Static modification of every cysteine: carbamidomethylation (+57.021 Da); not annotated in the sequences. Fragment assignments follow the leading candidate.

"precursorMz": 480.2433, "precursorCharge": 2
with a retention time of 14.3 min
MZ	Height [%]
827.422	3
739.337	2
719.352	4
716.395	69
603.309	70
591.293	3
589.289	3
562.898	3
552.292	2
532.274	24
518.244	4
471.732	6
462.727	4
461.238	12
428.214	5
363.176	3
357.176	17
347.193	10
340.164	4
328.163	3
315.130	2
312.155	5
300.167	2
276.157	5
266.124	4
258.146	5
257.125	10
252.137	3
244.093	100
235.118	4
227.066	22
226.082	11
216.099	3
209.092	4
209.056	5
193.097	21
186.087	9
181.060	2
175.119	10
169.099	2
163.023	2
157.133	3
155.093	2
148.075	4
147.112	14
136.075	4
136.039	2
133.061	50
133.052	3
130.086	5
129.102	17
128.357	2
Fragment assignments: {"129.102": "y1-H2O", "130.086": "y1-NH3", "147.112": "y1", "186.087": "internal AN", "216.099": "a2", "226.082": "b2-H2O", "227.066": "b2-NH3", "244.093": "b2", "257.125": "internal AAN", "258.146": "y2-H2O", "276.157": "y2", "315.130": "internal NAE", "328.163": "internal AANA", "347.193": "y3", "357.176": "b3", "428.214": "b4", "461.238": "y4", "471.732": "prec-NH3 2+", "532.274": "y5", "603.309": "y6", "716.395": "y7", "827.422": "y8-NH3"}
Putative peptide: DQLAANAEK
ID confidence: very strong, 99%
Modifications: none
Error: +0.1 ppm
Matched intensity: 72%
Bond coverage: 7 of 8
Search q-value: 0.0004
Neutral mass: 958.472 Da
Residues whose order the peaks leave open: D1-Q2

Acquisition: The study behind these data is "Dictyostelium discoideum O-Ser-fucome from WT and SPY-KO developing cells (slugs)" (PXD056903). The specimen is from Dictyostelium discoideum. O-fucosylated proteins of Dictyostelium discoideum slugs were captured by immunoprecipitation with anti-O-Ser-fucose antibodies. Wild-type AX3 was compared with a spy knockout lacking the O-fucosyltransferase, using three biological replicates with three technical replicates each. Sample details: strain: AX3; genotype: wild type; treatment: immunoprecipitation with anti-O-Ser-fucose antibody; extract: anti-FOS immunoprecipitate. The enzyme used for digestion was trypsin. Instrument: Q Exactive Plus, HCD.